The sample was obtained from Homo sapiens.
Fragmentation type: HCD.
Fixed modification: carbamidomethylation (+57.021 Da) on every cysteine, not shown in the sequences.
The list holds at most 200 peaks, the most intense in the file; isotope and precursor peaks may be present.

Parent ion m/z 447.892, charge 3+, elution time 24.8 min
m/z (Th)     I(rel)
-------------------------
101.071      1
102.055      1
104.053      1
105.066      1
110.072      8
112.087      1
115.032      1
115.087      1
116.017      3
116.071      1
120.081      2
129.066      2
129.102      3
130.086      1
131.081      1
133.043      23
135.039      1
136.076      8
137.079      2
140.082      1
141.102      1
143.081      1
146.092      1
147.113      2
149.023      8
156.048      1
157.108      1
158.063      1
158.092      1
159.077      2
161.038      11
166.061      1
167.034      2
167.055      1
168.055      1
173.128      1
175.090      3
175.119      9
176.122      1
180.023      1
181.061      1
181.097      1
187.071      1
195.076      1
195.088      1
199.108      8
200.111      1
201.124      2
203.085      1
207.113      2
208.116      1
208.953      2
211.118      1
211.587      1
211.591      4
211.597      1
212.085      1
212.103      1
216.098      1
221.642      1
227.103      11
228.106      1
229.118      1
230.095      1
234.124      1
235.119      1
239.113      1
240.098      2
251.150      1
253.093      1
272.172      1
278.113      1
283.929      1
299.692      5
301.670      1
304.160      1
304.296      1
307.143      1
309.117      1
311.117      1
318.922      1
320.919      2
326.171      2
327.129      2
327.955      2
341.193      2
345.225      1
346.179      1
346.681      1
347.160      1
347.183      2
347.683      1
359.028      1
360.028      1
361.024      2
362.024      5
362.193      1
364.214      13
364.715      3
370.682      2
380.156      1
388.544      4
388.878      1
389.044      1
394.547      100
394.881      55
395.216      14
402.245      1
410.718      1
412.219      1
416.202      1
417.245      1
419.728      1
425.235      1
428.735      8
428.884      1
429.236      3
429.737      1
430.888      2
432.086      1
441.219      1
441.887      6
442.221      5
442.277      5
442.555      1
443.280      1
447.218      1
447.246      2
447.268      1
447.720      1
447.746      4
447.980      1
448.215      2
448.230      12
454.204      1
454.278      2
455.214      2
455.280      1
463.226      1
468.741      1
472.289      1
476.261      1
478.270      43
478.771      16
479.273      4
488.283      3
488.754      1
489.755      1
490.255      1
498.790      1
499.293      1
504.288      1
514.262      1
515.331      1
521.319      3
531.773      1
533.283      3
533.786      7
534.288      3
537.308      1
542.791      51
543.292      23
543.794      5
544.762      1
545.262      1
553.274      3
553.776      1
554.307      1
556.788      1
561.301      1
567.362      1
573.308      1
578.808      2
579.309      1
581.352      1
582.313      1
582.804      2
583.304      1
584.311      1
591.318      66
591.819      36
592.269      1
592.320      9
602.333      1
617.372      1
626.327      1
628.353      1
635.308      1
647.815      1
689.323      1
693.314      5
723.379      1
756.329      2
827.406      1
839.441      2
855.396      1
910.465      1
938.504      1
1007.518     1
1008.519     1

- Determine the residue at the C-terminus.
  That is arginine (R).

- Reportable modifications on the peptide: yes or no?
  None.

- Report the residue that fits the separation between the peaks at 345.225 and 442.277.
  Gap 97.052: proline (P), residue mass 97.053.

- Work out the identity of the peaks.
  175.119 is y1 +R; 345.225 is y3 +VA; 442.277 is y4 +P; 221.642 is y4++; 299.692 is y5++ +R; 364.214 is y6++ +E; 428.735 is y7++ +E; 478.270 is y8++ +V; 542.791 is y9++ +E; 591.318 is y10++ +P; 394.547 is y10+++; 157.108 is y1-H2O; 158.092 is y1-NH3; 581.352 is y5-NH3; 839.441 is y7-NH3; 419.728 is y7-H2O++; 938.504 is y8-NH3; 533.786 is y9-H2O++; 582.313 is y10-H2O++; 582.804 is y10-NH3++; 133.043 is a1; 230.095 is a2; 441.887 is p-H2O+++; 199.108 is internal PE-CO; 201.124 is internal EV-CO; 227.103 is internal PE; 229.118 is internal EV; 326.171 is internal PEV; 455.214 is internal PEVE; 514.262 is internal VEER; 102.055 is imm. E; 112.087 is imm. R-NH3; 176.122 is y1 13C; 200.111 is internal PE-CO 13C; 228.106 is internal PE 13C; 364.715 is y6++ 13C; 394.881 is y10+++ 13C; 395.216 is y10+++ 13C2; 429.236 is y7++ 13C; 429.737 is y7++ 13C2; 442.221 is p-H2O+++ 13C; 442.555 is p-H2O+++ 13C2; 443.280 is y4 13C; 478.771 is y8++ 13C; 479.273 is y8++ 13C2; 534.288 is y9-H2O++ 13C; 543.292 is y9++ 13C; 543.794 is y9++ 13C2; 583.304 is y10-NH3++ 13C; 591.819 is y10++ 13C; 592.320 is y10++ 13C2

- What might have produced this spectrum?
  CPEVEERPVAR, high, 99%